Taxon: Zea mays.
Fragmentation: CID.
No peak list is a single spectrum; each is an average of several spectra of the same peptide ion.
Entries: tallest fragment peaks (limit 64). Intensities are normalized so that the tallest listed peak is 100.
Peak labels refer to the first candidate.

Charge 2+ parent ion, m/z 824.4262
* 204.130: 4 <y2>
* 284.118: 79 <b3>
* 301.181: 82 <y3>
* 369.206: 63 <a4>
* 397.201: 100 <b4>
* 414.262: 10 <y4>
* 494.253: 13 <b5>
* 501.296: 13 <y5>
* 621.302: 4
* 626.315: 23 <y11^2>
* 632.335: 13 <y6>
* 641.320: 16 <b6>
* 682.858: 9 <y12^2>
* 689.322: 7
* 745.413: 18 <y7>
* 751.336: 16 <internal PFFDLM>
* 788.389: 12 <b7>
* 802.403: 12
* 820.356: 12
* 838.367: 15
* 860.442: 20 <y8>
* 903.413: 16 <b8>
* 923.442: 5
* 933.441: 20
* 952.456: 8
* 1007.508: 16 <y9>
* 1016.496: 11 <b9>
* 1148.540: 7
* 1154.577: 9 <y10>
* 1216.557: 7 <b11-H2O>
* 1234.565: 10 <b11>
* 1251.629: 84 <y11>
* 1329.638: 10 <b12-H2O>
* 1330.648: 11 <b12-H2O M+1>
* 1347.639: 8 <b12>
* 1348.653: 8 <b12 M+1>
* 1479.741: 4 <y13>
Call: PADLPFFDLMSIPGK
Probability: 0.99
Competing matches: none in contention
Mods: none | Chemical formula: C78H118N16O21S | Theoretical neutral mass: 1646.8378 Da